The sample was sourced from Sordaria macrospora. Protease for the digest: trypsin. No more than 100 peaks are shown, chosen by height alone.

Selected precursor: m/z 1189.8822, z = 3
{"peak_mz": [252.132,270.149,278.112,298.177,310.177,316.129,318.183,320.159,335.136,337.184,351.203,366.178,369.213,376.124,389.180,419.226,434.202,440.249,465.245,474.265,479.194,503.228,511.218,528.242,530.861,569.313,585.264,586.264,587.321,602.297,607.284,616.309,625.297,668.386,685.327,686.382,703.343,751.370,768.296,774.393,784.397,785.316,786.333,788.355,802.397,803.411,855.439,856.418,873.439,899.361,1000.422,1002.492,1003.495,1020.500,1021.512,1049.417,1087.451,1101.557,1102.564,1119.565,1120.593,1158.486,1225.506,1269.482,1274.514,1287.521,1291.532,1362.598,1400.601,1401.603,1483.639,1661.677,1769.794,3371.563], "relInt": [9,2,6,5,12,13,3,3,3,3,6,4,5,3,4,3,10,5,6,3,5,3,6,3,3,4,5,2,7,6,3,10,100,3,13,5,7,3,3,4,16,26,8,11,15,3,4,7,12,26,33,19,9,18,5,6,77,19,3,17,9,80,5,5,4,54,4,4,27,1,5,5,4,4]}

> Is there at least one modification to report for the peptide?
Yes, it has oxidation on M21, carbamidomethylation on C28 and dioxidation on W30.

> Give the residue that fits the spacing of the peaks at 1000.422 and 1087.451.
The peaks are 87.029 apart, matching serine (S) with residue mass 87.032.

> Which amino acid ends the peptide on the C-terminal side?
Residue: lysine (K).

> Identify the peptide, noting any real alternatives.
VGYNPATVAFVPISGFNGDNM(ox)LEASTNC(cam)PW(diox)YK 90%

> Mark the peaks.
278.11 -> int YN | 298.18 -> int PIS | 310.18 -> y2 | 316.13 -> int PW(diox) | 320.16 -> b3 | 335.14 -> int GYN | 369.21 -> int PATV | 376.12 -> int TNC(cam) | 419.23 -> int TVAF | 434.20 -> b4 | 440.25 -> int PATVA | 511.22 -> y3-NH3 | 528.24 -> y3 | 585.26 -> b6-NH3 | 586.26 -> b6-NH3 13C | 602.30 -> b6 | 607.28 -> y4-H2O | 616.31 -> int PISGFN | 625.30 -> y4 | 685.33 -> b7-H2O | 703.34 -> b7 | 768.30 -> y5-NH3 | 784.40 -> b8-H2O | 785.32 -> y5 | 802.40 -> b8 | 855.44 -> b9-H2O | 856.42 -> b9-NH3 | 873.44 -> b9 | 899.36 -> y6 | 1000.42 -> y7 | 1002.49 -> b10-H2O | 1003.50 -> b10-H2O 13C | 1020.50 -> b10 | 1087.45 -> y8 | 1101.56 -> b11-H2O | 1102.56 -> b11-H2O 13C | 1119.57 -> b11 | 1158.49 -> y9 | 1287.52 -> y10 | 1400.60 -> y11 | 1401.60 -> y11 13C | 1483.64 -> y26^2 | 1661.68 -> y13

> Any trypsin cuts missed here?
It has none.

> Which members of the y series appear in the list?
y2, y3, y4, y5, y6, y7, y8, y9, y10, y11, y13 and y26.

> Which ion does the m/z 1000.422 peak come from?
The ion y7 accounts for m/z 1000.422: the last 7 residues (TNCPWYK), charge 1+.

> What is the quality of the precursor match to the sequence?
The mass error is +3.5 ppm, as the calculated m/z is 1189.8780.